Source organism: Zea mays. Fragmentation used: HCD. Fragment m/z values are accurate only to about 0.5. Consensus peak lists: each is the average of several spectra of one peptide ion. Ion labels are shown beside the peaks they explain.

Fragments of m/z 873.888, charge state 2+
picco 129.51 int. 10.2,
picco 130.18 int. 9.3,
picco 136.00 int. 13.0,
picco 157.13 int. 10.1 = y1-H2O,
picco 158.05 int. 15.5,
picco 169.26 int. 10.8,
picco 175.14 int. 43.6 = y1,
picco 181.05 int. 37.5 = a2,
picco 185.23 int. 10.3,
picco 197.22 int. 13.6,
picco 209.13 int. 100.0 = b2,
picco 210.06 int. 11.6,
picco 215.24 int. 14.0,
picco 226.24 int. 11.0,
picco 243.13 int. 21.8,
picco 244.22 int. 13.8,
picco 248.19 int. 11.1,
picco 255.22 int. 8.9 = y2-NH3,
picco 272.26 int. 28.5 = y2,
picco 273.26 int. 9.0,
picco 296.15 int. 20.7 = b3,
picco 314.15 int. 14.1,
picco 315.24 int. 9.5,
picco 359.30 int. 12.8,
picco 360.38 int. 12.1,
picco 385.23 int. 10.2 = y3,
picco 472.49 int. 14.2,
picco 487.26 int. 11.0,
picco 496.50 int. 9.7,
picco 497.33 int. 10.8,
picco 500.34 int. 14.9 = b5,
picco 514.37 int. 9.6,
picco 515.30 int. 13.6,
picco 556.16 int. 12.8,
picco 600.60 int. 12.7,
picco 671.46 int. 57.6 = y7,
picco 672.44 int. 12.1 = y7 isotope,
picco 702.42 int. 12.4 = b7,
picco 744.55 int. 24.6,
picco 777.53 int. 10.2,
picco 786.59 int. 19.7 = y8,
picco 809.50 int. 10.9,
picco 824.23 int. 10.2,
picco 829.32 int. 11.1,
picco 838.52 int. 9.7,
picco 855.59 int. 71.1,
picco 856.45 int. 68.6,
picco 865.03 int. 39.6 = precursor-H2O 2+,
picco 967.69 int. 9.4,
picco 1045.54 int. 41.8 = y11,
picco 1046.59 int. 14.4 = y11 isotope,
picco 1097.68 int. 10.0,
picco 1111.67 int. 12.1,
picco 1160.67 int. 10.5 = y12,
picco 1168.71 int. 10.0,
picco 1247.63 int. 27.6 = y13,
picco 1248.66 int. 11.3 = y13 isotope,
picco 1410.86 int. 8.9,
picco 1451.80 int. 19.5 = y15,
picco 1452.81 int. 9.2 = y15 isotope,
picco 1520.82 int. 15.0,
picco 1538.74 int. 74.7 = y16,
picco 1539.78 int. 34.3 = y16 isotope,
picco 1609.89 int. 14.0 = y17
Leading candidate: HASGFSDGSDDAGSALPR
How sure: 0.99
PTMs: none | Calculated monoisotopic mass: 1745.7605 Da | Explained intensity: 53% | Bond coverage: 11 of 17 | Residues whose order the peaks leave open: G4-F5, G8-D10, A12-A15